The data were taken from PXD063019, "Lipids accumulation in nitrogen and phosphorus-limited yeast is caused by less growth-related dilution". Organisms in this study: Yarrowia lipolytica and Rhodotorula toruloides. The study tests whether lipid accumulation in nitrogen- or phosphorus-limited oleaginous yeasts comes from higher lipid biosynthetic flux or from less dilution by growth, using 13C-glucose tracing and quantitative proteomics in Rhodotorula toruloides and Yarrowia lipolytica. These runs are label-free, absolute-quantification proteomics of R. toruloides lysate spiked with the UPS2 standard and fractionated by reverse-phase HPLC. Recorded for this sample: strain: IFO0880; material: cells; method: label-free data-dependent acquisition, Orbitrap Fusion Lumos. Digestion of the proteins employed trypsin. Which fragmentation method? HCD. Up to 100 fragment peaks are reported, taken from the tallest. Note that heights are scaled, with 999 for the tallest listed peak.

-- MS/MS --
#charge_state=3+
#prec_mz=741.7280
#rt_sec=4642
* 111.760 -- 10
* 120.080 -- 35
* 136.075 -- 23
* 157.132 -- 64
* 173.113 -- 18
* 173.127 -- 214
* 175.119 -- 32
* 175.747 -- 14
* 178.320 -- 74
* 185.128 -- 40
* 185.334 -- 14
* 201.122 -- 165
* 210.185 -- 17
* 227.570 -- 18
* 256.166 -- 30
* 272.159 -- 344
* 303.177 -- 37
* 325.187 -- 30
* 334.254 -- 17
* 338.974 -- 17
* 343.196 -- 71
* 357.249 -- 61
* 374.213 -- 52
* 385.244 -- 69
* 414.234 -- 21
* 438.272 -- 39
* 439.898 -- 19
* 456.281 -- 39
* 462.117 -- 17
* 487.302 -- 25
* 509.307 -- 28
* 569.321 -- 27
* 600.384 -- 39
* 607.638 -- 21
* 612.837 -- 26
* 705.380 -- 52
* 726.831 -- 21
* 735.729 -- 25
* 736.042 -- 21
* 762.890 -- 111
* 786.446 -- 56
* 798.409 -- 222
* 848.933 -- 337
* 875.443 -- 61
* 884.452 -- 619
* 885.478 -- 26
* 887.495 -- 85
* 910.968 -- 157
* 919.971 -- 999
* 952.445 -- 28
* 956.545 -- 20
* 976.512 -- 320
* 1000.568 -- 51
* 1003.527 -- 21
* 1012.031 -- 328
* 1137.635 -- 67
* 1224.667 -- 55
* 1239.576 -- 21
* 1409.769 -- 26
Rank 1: SLAIAATADNASHLTGELIAGAR
Confidence: 0.99
Modified residues: none
Chemical formula: C94H159N29O33
Theoretical neutral mass: 2222.1655 Da
Explained intensity: 89%
Assignments: 175.119 (y1 +R), 303.177 (y3 +GA), 374.213 (y4 +A), 487.302 (y5 +I), 600.384 (y6 +L), 786.446 (y8 +GE), 887.495 (y9 +T), 1000.568 (y10 +L), 1137.635 (y11 +H), 569.321 (y11 2+), 1224.667 (y12 +S), 612.837 (y12 2+), 705.380 (y14 2+ +NA), 762.890 (y15 2+ +D), 798.409 (y16 2+ +A), 848.933 (y17 2+ +T), 884.452 (y18 2+ +A), 919.971 (y19 2+ +A), 976.512 (y20 2+ +I), 1012.031 (y21 2+ +A), 201.122 (b2 +SL), 272.159 (b3 +A), 385.244 (b4 +I), 456.281 (b5 +A), 875.443 (y18-H2O 2+), 910.968 (y19-H2O 2+), 438.272 (b5-H2O), 509.307 (b6-H2O), 173.127 (a2), 357.249 (a4), 735.729 (prec-H2O 3+), 157.132 (int. LA-CO), 185.128 (int. LA), 256.166 (int. AIA)